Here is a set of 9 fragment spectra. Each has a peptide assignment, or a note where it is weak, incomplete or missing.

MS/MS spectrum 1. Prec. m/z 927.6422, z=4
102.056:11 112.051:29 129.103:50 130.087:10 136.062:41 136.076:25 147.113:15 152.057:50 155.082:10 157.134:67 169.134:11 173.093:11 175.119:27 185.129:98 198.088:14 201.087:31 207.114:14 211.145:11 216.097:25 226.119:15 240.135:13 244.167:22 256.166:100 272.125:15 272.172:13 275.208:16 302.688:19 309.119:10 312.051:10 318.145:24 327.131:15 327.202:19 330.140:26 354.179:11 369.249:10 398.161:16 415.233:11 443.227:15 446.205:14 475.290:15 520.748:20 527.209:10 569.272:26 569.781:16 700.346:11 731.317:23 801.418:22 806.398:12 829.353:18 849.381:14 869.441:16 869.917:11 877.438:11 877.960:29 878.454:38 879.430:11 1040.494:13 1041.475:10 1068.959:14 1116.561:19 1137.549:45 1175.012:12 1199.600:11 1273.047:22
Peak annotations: 147.113 -> y1 +K; 275.208 -> y2 +K; 475.290 -> y4 +AE; 801.418 -> y7 +PND; 1068.959 -> y20^2; 185.129 -> b2 +AL; 256.166 -> b3 +A; 369.249 -> b4 +L; 129.103 -> y1-H2O; 130.087 -> y1-NH3; 1175.012 -> b22-H3PO4^2; 157.134 -> a2; 198.088 -> internal-SGA-H2O; 216.097 -> internal-SGA; 226.119 -> internal-GAP; 272.125 -> internal-AEA; 327.131 -> internal-PND; 527.209 -> internal-PNDAE; 102.056 -> imm(E)
Proposed peptide: ALALAEAES[Phospho]QPVT[Phospho]ESEAAHDEHEDSGAPNDAEKK picked at isotope +1
ID confidence: uncertain
Alternative assignments: ALALAEAES[Phospho]QPVTES[Phospho]EAAHDEHEDSGAPNDAEKK picked at isotope +1 (outside chance); ALALAEAES[Phospho]QPVTESEAAHDEHEDS[Phospho]GAPNDAEKK picked at isotope +1 (outside chance)
The site of the modification is ambiguous.
Measured neutral mass: 3706.540 Da (M+1 peak)

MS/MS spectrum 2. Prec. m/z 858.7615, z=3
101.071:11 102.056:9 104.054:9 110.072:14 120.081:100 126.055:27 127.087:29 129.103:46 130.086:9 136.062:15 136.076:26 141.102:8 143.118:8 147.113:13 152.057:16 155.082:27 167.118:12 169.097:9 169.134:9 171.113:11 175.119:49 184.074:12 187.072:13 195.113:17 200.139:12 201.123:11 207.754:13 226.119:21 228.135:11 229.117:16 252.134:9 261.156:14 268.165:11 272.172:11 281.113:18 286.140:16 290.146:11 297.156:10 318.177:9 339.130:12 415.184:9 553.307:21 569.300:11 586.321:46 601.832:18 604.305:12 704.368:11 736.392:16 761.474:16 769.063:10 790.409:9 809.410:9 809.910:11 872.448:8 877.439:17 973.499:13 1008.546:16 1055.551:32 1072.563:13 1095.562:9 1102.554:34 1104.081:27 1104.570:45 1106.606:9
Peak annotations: 175.119 -> y1 +R; 290.146 -> y2 +D; 604.305 -> y5 +ISN; 790.409 -> y7 +SV; 877.439 -> y8 +S; 1102.554 -> y10 +PQ; 171.113 -> b2 +LG; 268.165 -> b3 +P; 1055.551 -> y20-H3PO4^2; 1104.081 -> y21-H3PO4^2; 143.118 -> a2; 101.071 -> imm(Q)
Proposed peptide: LGPPPSSSRPSLLT[Phospho]PQSSVISNDR picked at isotope +2
ID confidence: favoured
Alternative assignments: LGPPPSSSRPS[Phospho]LLTPQSSVISNDR picked at isotope +2 (outside chance)
The site of the modification is ambiguous.
Measured neutral mass: 2573.263 Da (M+2 peak)

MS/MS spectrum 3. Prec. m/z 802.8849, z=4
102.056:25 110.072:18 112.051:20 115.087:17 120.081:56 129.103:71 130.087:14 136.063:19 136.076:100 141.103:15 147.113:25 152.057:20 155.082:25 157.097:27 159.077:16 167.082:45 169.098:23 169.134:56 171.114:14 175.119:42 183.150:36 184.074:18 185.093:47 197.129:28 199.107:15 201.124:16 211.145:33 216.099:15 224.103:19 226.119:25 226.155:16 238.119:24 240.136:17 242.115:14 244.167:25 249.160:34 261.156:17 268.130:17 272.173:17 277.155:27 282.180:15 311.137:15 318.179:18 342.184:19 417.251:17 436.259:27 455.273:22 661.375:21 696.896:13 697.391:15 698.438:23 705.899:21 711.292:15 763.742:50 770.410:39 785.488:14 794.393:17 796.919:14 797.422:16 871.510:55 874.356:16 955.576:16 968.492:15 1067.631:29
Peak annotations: 147.113 -> y1 +K; 261.156 -> y2 +N; 318.179 -> y3 +G; 417.251 -> y4 +V; 661.375 -> y6 +ML; 871.510 -> y8 +PI; 436.259 -> y8^2; 1067.631 -> y10 +PV; 129.103 -> y1-H2O; 130.087 -> y1-NH3; 102.056 -> a1; 224.103 -> internal-PGS-H2O; 242.115 -> internal-PGS; 282.180 -> internal-PLA; 342.184 -> internal-PIM; 455.273 -> internal-PIML; 136.076 -> imm(Y)
Proposed peptide: ESTSS[Phospho]PSAYPGSSPLAATNPSAPVPIMLVGNK picked at isotope +1
ID confidence: outside chance
Alternative assignments: ESTSSPSAY[Phospho]PGSSPLAATNPSAPVPIMLVGNK picked at isotope +1 (outside chance); ESTS[Phospho]SPSAYPGSSPLAATNPSAPVPIMLVGNK picked at isotope +1 (outside chance)
The site of the modification is ambiguous.
Measured neutral mass: 3207.510 Da (M+1 peak)

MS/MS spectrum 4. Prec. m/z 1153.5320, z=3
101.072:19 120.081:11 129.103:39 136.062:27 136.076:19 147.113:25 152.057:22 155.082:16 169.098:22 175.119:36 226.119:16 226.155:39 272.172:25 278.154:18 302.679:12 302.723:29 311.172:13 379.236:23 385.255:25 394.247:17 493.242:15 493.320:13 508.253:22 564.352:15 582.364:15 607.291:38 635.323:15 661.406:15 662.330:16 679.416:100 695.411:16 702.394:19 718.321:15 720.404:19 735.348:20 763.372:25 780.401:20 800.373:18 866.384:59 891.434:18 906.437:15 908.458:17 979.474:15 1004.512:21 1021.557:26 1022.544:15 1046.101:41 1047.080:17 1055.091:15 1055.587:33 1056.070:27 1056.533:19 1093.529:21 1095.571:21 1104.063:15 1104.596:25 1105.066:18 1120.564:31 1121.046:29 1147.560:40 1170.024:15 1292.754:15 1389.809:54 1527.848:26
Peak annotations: 147.113 -> y1 +K; 278.154 -> y2 +M; 493.242 -> y4 +SQ; 607.291 -> y6 +GG; 735.348 -> y7 +Q; 866.384 -> y8 +M; 979.474 -> y9 +I; 1147.560 -> y11 +PA; 129.103 -> y1-H2O; 718.321 -> y7-NH3; 311.172 -> b3-H3PO4; 780.401 -> b8-H3PO4; 908.458 -> b9-H3PO4; 1021.557 -> b10-H3PO4; 101.072 -> a1; 508.253 -> internal-PGPGQA
Proposed peptide: QLS[Phospho]IGNGQQIPGPGQASQTSLS[Phospho]PAIMQGGSQMK picked at isotope +2
ID confidence: uncertain
Alternative assignments: QLS[Phospho]IGNGQQIPGPGQASQTS[Phospho]LSPAIMQGGSQMK picked at isotope +2 (outside chance); QLSIGNGQQIPGPGQASQTS[Phospho]LS[Phospho]PAIMQGGSQMK picked at isotope +2 (outside chance); QLS[Phospho]IGNGQQIPGPGQASQT[Phospho]SLSPAIMQGGSQMK picked at isotope +2 (outside chance)
The site of the modification is ambiguous.
Measured neutral mass: 3457.574 Da (M+2 peak)

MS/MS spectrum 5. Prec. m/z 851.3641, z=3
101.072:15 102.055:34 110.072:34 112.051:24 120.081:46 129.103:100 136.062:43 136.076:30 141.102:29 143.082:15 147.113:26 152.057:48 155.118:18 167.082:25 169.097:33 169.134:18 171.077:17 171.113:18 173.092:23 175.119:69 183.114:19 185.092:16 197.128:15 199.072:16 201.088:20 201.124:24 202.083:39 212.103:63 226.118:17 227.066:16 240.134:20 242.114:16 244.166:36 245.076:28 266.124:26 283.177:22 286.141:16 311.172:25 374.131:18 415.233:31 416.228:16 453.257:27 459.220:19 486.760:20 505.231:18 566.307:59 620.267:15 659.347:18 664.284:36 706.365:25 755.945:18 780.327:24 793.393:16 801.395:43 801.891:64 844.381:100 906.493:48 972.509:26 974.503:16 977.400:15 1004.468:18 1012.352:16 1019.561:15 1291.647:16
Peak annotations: 175.119 -> y1 +R; 505.231 -> y4 +QSD; 620.267 -> y5 +D; 977.400 -> y9; 266.124 -> b2 +HQ; 974.503 -> b10-H3PO4; 101.072 -> imm(Q); 102.055 -> imm(E); 110.072 -> imm(H)
Proposed peptide: HQPLGLS[Phospho]TASIGSEDGANDDQSDR picked at isotope +2
ID confidence: outside chance
Alternative assignments: HQPLGLST[Phospho]ASIGSEDGANDDQSDR picked at isotope +2 (outside chance); HQPLGLSTAS[Phospho]IGSEDGANDDQSDR picked at isotope +2 (outside chance)
The site of the modification is ambiguous.
Measured neutral mass: 2551.070 Da (M+2 peak)

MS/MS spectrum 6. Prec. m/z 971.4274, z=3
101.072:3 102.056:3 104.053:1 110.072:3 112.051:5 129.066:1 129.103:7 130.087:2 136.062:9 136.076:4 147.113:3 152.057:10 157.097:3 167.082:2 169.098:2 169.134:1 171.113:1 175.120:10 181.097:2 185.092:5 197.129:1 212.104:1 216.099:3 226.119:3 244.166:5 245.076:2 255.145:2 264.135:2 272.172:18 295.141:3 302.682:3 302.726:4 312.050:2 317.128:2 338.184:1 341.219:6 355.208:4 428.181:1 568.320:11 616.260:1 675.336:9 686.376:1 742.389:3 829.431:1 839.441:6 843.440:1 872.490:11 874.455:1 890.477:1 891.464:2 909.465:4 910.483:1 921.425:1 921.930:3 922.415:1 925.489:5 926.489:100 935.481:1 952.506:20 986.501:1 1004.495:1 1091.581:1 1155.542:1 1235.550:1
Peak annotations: 175.120 -> y1 +R; 568.320 -> y5; 742.389 -> y7 +SS; 839.441 -> y8 +P; 986.501 -> y9 +F; 1155.542 -> y22-H3PO4^2; 185.092 -> b2-H2O; 428.181 -> b4-H2O; 101.072 -> imm(Q); 102.056 -> imm(E); 110.072 -> imm(H); 136.076 -> imm(Y)
Proposed peptide: TTENGT[Phospho]PTPSAHQTSNGYFPSSPPAQR picked at isotope +2
ID confidence: outside chance
Alternative assignments: TTENGTPTPSAHQTS[Phospho]NGYFPSSPPAQR picked at isotope +2 (outside chance); TTENGTPTPSAHQTSNGY[Phospho]FPSSPPAQR picked at isotope +2 (outside chance); TT[Phospho]ENGTPTPSAHQTSNGYFPSSPPAQR picked at isotope +2 (outside chance)
The site of the modification is ambiguous.
Measured neutral mass: 2911.260 Da (M+2 peak)

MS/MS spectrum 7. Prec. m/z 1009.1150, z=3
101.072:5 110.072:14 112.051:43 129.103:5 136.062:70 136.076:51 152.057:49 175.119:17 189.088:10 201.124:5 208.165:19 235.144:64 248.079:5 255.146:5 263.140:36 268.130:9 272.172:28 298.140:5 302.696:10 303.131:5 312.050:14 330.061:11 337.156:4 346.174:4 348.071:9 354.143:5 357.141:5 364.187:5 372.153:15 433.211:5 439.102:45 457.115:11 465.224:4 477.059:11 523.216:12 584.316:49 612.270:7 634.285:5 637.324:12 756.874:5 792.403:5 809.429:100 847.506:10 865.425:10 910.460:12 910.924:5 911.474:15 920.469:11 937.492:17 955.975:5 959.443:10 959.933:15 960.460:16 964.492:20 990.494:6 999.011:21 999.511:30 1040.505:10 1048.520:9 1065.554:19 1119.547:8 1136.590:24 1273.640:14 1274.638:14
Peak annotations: 175.119 -> y1 +R; 272.172 -> y2 +P; 584.316 -> y5 +PSQ; 809.429 -> y7 +PQ; 937.492 -> y8 +Q; 1065.554 -> y9 +Q; 1136.590 -> y10 +A; 1273.640 -> y11 +H; 637.324 -> y11^2; 964.492 -> y17^2; 263.140 -> b2 +YV; 364.187 -> b3 +T; 255.146 -> y2-NH3; 792.403 -> y7-NH3; 1048.520 -> y9-NH3; 1119.547 -> y10-NH3; 756.874 -> y13-NH3^2; 955.975 -> y17-NH3^2; 999.011 -> y18-H3PO4^2; 346.174 -> b3-H2O; 433.211 -> b4-H2O; 634.285 -> b6-H3PO4; 235.144 -> a2; 189.088 -> internal-TS; 201.124 -> internal-VT; 303.131 -> internal-TSN; 465.224 -> internal-QQHA; 101.072 -> imm(Q); 110.072 -> imm(H); 136.076 -> imm(Y); 999.511 -> y18-H3PO4^2 M+1; 1274.638 -> y11 M+1
Proposed peptide: YVTSNS[Phospho]PTS[Phospho]PTTVQQHAQQPQPSQPR picked at isotope +1
ID confidence: favoured
Alternative assignments: YVTSNSPT[Phospho]S[Phospho]PTTVQQHAQQPQPSQPR picked at isotope +1 (outside chance); YVTS[Phospho]NSPTS[Phospho]PTTVQQHAQQPQPSQPR picked at isotope +1 (outside chance)
The site of the modification is ambiguous.
Measured neutral mass: 3024.323 Da (M+1 peak)

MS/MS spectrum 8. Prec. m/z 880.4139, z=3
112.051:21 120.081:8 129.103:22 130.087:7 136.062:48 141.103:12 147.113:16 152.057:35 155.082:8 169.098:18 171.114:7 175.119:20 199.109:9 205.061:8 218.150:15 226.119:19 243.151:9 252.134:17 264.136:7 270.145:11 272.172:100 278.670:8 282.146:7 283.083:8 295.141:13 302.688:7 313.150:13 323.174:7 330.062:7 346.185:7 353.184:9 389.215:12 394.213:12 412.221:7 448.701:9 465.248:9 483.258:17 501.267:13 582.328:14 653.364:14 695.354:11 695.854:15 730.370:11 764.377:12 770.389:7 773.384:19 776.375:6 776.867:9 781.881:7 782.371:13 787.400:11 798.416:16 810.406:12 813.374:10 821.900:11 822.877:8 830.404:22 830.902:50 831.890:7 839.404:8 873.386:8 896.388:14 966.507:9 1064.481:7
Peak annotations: 175.119 -> y1 +R; 272.172 -> y2 +P; 896.388 -> y8; 448.701 -> y8^2; 1064.481 -> y10 +PA; 155.082 -> b2 +PG; 226.119 -> b3 +A; 313.150 -> b4 +S; 412.221 -> b5 +V; 483.258 -> b6 +A; 582.328 -> b7 +V; 653.364 -> b8 +A; 798.416 -> y8-H3PO4; 966.507 -> y10-H3PO4; 295.141 -> b4-H2O; 394.213 -> b5-H2O; 465.248 -> b6-H2O; 252.134 -> internal-APT-H2O; 270.145 -> internal-APT
Proposed peptide: PGASVAVAPTTAPATTT[Phospho]PAPTSAST[Phospho]PR picked at isotope +1
ID confidence: outside chance
Alternative assignments: PGASVAVAPTTAPATT[Phospho]TPAPTSAST[Phospho]PR picked at isotope +1 (outside chance); PGASVAVAPTTAPATTT[Phospho]PAPTS[Phospho]ASTPR picked at isotope +1 (outside chance); PGASVAVAPTTAPATTT[Phospho]PAPTSAS[Phospho]TPR picked at isotope +1 (outside chance)
The site of the modification is ambiguous.
Measured neutral mass: 2638.220 Da (M+1 peak)

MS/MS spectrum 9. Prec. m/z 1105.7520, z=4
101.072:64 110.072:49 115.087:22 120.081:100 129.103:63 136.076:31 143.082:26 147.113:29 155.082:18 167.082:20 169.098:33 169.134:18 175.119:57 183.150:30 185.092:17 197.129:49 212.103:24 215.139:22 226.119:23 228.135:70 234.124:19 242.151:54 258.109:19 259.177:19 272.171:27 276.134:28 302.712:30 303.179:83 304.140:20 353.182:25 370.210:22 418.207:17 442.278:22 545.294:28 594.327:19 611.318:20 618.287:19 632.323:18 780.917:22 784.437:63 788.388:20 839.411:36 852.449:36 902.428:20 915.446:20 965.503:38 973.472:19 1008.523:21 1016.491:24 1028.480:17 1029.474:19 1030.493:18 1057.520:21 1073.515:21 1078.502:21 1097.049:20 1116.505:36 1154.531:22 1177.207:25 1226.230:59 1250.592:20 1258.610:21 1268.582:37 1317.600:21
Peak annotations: 175.119 -> y1 +R; 272.171 -> y2 +P; 784.437 -> y7; 611.318 -> y11^2; 852.449 -> y15^2; 965.503 -> y17^2 +PE; 1258.610 -> y22^2; 839.411 -> y22^3; 915.446 -> y24^3 +ID; 143.082 -> b2 +AA; 242.151 -> b3 +V; 370.210 -> b4 +Q; 353.182 -> b4-NH3; 115.087 -> a2; 276.134 -> internal-FGA; 101.072 -> imm(Q); 120.081 -> imm(F)
Proposed peptide: AAVQFGAFS[Phospho]LNEEDDIDGDREEPETRPQPPQDSPVTQPR picked at isotope +2
ID confidence: favoured
Alternative assignments: AAVQFGAFS[Phospho]LN[Deamidated]EEDDIDGDREEPETRPQPPQDSPVTQPR picked at isotope +1 (outside chance)
The extra dalton could be deamidation or an isotope peak.
Measured neutral mass: 4418.979 Da (M+2 peak)

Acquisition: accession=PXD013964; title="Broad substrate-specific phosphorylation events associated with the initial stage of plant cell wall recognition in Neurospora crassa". Taxon: Neurospora crassa. Peptides were produced with trypsin as the protease. Note that the instrument was Q Exactive.